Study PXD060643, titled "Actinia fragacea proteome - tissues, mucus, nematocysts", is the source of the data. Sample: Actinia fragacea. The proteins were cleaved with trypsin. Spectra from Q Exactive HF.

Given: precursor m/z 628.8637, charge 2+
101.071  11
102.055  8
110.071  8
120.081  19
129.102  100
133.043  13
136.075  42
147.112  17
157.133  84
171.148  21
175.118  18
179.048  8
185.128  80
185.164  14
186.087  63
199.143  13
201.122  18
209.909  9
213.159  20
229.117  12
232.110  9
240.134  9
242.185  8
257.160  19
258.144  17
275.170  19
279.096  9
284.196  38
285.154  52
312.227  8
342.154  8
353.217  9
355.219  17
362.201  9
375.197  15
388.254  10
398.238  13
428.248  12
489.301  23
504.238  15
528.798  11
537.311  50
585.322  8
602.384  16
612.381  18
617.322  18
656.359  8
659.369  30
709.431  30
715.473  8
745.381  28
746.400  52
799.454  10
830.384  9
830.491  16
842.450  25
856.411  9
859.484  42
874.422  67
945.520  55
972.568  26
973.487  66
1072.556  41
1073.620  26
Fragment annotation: y1-18 129.102 | y1 147.112 | b2 186.087 | y2-17 201.122 | a3 257.160 | y3-17 258.144 | y3 275.170 | b3 285.154 | y4 362.201 | b4 398.238 | y7 659.369 | y8 746.400 | y9-17 842.450 | y9 859.484 | y10 972.568
Ranking: {"ANVLISPSLSGAK": "firm"}
Modifications: none
Formula: C55H97N15O18
Error: -0.6 ppm
Observed mass: 1255.713 Da
Specificity: one end was not made by the enzyme
Order not shown by the fragments: A1-N2, P7-L9, G11-A12